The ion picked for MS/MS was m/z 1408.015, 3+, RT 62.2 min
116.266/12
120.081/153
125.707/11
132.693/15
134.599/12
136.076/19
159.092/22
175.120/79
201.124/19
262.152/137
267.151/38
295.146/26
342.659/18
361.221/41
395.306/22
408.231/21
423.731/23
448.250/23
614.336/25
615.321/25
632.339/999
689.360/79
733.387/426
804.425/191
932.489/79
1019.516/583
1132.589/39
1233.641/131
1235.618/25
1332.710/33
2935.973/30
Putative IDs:
#1 FFLESAGWDLQIALASFYEDGGDEDIVTISQATPSSVSR: 90%
Modifications: none
Protein: NSFL1 cofactor p47 (NSFL1C, Q9UNZ2)
Residues: 25-63
Species: Homo sapiens
Measured neutral mass: 4221.023 Da
Residues whose order the peaks leave open: E4-I26, T28-I29, P34-S35
Fragment ions:
120.081	imm F
136.076	imm Y
159.092	imm W
175.120	y1
201.124	internal VT
262.152	y2
267.151	a2
295.146	b2
361.221	y3
408.231	b3
448.250	y4
632.339	y6
733.387	y7
804.425	y8
932.489	y9
1019.516	y10
1233.641	y12
1332.710	y13

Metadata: Species: Homo sapiens. Protein cleavage by trypsin. Acquired with HCD fragmentation.